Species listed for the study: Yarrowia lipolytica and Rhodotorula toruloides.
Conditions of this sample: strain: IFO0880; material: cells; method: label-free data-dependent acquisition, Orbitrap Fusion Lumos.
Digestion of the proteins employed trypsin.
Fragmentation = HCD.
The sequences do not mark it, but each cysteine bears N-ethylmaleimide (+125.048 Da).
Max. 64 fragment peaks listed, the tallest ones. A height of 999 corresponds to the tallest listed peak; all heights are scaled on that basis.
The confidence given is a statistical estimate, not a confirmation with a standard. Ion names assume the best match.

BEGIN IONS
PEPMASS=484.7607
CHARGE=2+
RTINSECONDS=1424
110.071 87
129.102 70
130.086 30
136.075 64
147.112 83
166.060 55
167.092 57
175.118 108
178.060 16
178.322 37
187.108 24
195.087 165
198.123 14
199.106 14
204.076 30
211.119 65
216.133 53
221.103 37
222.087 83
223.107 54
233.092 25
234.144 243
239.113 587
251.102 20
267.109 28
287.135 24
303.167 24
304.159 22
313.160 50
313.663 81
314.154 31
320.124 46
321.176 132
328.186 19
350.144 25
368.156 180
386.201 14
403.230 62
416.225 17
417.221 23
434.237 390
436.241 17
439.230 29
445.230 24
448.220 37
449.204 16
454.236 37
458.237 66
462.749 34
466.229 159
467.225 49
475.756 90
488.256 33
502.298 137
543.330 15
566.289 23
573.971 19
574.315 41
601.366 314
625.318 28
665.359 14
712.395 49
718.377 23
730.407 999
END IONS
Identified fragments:
175.118 y1
304.159 y2
403.230 y3
502.298 y4
601.366 y5
730.407 y6
434.237 y7²⁺
239.113 b2
368.156 b3
467.225 b4
566.289 b5
665.359 b6
287.135 y2-NH3
386.201 y3-NH3
712.395 y6-H2O
221.103 b2-H2O
350.144 b3-H2O
211.119 a2
439.230 a4
475.756 parent-H2O²⁺
267.109 int HE
328.186 int EVV
110.071 imm. H
Candidate: THEVVVER, near certain, 99%
Modified residues: none | Molecular formula: C41H69N13O14 | Precursor mass error: -1.9 ppm | Explained intensity: 62% | Bond coverage: 7 of 7 | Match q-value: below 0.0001 | Neutral mass: 967.507 Da | Order not shown by the fragments: none